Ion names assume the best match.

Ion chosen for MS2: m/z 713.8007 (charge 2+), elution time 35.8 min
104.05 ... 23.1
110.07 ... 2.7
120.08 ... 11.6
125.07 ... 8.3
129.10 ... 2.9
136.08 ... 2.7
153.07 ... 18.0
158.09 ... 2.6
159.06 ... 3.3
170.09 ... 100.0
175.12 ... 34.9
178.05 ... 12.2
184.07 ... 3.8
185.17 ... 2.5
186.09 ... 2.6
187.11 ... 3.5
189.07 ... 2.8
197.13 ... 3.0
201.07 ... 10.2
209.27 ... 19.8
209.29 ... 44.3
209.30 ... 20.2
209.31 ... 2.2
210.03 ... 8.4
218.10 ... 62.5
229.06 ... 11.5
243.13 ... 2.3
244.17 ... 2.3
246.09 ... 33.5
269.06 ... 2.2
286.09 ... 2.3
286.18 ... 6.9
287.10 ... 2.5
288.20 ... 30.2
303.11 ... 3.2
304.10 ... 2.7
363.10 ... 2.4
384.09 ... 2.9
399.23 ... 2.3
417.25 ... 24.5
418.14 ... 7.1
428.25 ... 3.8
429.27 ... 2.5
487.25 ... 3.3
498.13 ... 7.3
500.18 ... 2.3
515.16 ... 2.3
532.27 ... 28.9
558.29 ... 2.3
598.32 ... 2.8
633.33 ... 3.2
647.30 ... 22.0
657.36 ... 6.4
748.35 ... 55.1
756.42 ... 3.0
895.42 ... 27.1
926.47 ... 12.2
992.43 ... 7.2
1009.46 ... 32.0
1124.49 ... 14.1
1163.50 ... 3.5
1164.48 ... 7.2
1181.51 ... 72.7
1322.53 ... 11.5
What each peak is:
1181.51 y10
218.10 a2
748.35 y6
175.12 y1
246.09 b2
1009.46 y8
288.20 y2
532.27 y4
895.42 y7
417.25 y3
104.05 imm(M)
647.30 y5
1124.49 y9
120.08 imm(F)
229.06 b2-NH3
1164.48 y10-NH3
992.43 y8-NH3
418.14 b4
1163.50 y10-H2O
303.11 b3
189.07 int(MG)
304.10 int(MGD)
158.09 y1-NH3
287.10 int(GDN)
243.13 int(EI)
515.16 b5-NH3
286.09 b3-NH3
399.23 y3-H2O
Best candidate: NMGDNFTDDEIR 0.99
Molecular formula: C57H87N17O24S
Calculated monoisotopic mass: 1425.5831 Da
Precursor mass error: +2.7 ppm
Matched intensity: 60%
Bond coverage: 10 of 11
Order taken from the database: N1-M2

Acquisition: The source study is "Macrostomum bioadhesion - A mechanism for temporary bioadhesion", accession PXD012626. The sample was prepared from Macrostomum lignano. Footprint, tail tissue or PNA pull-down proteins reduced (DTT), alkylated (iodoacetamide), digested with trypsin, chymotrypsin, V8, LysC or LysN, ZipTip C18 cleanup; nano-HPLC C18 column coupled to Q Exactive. The sample: strain: DV1; material: tail tissue; extract: deglycosylated. The proteins had been digested by trypsin. Data were collected with HCD fragmentation on Q Exactive.